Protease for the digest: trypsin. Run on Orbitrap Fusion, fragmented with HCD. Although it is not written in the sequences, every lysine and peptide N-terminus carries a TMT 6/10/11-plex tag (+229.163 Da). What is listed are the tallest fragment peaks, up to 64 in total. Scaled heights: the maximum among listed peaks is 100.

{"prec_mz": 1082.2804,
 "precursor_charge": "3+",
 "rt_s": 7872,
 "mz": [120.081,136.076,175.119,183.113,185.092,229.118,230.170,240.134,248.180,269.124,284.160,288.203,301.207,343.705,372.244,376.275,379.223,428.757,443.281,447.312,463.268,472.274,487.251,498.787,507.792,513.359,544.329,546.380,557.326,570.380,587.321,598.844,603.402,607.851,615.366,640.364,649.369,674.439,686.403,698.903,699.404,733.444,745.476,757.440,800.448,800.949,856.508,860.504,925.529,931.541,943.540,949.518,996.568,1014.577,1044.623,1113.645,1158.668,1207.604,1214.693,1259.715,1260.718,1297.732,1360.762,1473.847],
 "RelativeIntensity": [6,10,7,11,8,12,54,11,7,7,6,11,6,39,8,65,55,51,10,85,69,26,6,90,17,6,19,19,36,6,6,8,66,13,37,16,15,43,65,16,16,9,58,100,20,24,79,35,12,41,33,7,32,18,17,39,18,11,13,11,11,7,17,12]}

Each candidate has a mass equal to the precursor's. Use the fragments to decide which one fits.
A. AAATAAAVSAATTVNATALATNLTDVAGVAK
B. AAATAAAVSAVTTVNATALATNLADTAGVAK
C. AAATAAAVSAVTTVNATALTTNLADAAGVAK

C
b and y ions matched in the spectrum: 15 for A, 19 for B and 25 for C.

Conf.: confident
Ion assignments: b7 = 757.44; y2 = 447.31; b8 = 856.51; y4 = 603.40; b6 = 686.40; y1 = 376.28; y6 = 745.48; whole tag = 230.17; y5 = 674.44; y8 = 931.54; b11 = 1113.65; b5 = 615.37; y7 = 860.50; b9 = 943.54; b10-H2O = 996.57; b4 = 544.33; y3 = 546.38; b10 = 1014.58; y10 = 1158.67; y9 = 1044.62; y12 = 1360.76; b12 = 1214.69; b9-H2O = 925.53; y13 = 1473.85; y11 13C = 1260.72; y11 = 1259.72; b3 = 443.28; b2 = 372.24; b13-H2O = 1297.73; b1 = 301.21